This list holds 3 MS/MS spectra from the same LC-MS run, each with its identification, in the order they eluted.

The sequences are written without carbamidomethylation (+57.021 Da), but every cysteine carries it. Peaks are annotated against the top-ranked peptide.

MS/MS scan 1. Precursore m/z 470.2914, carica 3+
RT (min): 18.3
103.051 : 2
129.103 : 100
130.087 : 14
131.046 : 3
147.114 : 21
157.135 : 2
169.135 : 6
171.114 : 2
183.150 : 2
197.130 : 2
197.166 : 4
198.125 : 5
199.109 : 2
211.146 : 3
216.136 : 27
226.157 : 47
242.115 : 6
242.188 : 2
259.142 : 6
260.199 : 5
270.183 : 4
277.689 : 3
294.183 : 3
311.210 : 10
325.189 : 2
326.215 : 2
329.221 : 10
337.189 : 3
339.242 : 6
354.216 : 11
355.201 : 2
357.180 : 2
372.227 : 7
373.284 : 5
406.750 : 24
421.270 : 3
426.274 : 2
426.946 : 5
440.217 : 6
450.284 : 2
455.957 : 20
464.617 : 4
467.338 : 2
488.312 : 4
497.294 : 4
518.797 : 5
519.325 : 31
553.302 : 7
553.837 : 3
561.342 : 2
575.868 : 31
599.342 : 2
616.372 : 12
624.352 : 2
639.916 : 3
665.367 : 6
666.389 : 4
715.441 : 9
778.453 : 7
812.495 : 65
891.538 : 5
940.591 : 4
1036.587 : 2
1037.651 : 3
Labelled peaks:
| m/z | ion |
|---|---|
| 103.051 | a1 |
| 129.103 | y1-18 |
| 130.087 | y1-17 |
| 131.046 | b1 |
| 147.114 | y1 |
| 169.135 | internal PV-28 |
| 183.150 | internal LP-28 |
| 197.130 | internal PV |
| 211.146 | internal LP |
| 226.157 | internal PK |
| 242.115 | b2-17 |
| 242.188 | y2-18 |
| 259.142 | b2 |
| 260.199 | y2 |
| 325.189 | internal PVQ |
| 339.242 | internal KLP |
| 354.216 | b3-18 |
| 355.201 | b3-17 |
| 357.180 | internal QDL |
| 372.227 | b3 |
| 373.284 | y3 |
| 406.750 | y7^2 |
| 426.946 | y11^3 |
| 440.217 | internal PVQD |
| 464.617 | parent-17^3 |
| 467.338 | internal KLPK |
| 488.312 | y4 |
| 518.797 | b9^2 |
| 519.325 | y9^2 |
| 553.302 | internal PVQDL |
| 575.868 | y10^2 |
| 599.342 | y5-17 |
| 616.372 | y5 |
| 639.916 | y11^2 |
| 665.367 | internal PKPVQD |
| 666.389 | internal PVQDLI |
| 715.441 | y6 |
| 812.495 | y7 |
| 940.591 | y8 |
| 1036.587 | b9 |
| 1037.651 | y9 |
Suggested sequence: (carb)-SKLPKPVQDLIK
Chance of being right: 0.99

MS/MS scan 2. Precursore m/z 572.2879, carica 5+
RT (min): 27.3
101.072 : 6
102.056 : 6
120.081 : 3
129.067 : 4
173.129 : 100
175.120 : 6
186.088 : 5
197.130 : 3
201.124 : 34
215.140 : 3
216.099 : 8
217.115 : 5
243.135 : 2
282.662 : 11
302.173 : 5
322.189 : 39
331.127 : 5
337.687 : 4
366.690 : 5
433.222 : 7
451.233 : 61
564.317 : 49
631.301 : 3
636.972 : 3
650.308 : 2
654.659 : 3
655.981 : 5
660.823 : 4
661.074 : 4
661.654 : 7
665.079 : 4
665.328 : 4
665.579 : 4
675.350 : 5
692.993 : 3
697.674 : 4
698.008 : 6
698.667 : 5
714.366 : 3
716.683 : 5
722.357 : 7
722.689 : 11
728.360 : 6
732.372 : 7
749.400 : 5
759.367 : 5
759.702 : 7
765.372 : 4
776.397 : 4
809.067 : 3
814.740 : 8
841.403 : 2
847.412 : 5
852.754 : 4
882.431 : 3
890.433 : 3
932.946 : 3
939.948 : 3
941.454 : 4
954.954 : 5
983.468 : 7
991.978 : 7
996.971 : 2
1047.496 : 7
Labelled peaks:
| m/z | ion |
|---|---|
| 101.072 | Imm-Q |
| 102.056 | Imm-E |
| 120.081 | Imm-F |
| 173.129 | a2 |
| 175.120 | y1 |
| 186.088 | internal GQ |
| 197.130 | internal LT-18 |
| 201.124 | b2 |
| 215.140 | internal LT |
| 216.099 | internal TN |
| 217.115 | y3-18^2 |
| 243.135 | internal LE |
| 282.662 | y4^2 |
| 302.173 | b3 |
| 322.189 | y2 |
| 331.127 | internal TND |
| 337.687 | y5-18^2 |
| 366.690 | y6-17^2 |
| 433.222 | y3-18 |
| 451.233 | y3 |
| 564.317 | y4 |
| 675.350 | y5-17 |
| 714.366 | y18^3 |
| 722.689 | b19^3 |
| 732.372 | y6-17 |
| 749.400 | y6 |
| 765.372 | b20^3 |
| 776.397 | y19^3 |
| 814.740 | y20^3 |
| 852.754 | y21^3 |
Suggested sequence: SLTNDWEDHLAVKHFSVEGQLEFR
Chance of being right: 0.90

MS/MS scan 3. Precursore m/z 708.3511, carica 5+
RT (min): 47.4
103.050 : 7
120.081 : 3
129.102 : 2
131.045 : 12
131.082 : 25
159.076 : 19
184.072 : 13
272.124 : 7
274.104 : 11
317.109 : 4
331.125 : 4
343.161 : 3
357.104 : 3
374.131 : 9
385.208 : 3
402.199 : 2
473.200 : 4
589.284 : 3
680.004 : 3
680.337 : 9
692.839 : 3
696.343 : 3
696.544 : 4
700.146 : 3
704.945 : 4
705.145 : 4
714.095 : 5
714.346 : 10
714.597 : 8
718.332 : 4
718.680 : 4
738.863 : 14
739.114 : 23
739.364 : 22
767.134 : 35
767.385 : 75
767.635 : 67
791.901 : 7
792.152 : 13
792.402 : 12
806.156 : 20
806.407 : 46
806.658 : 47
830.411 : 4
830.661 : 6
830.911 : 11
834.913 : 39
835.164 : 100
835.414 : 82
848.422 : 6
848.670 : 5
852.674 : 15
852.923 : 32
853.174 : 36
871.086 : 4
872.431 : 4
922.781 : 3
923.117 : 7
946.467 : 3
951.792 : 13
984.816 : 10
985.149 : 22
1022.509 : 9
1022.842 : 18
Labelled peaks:
| m/z | ion |
|---|---|
| 103.050 | a1 |
| 120.081 | Imm-F |
| 131.045 | b1 |
| 184.072 | b2-18 |
| 317.109 | b3 |
| 374.131 | b4 |
| 473.200 | b5 |
| 589.284 | y4 |
| 680.004 | y15^3 |
| 704.945 | parent-17^5 |
| 705.145 | parent-17^5+i |
| 718.332 | y5 |
| 872.431 | y13^2 |
| 922.781 | y22^3 |
| 923.117 | y22^3+i |
| 951.792 | y23^3 |
| 984.816 | y24^3 |
| 985.149 | y24^3+i |
| 1022.509 | y25^3 |
| 1022.842 | y25^3+i |
Suggested sequence: (carb)-SADGVIVSGVKDVDDFFEHERTFLLEYHNR
Chance of being right: 0.90

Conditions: In terms of species, the sample is from Homo sapiens. Digestion: trypsin. Fragmentation | HCD.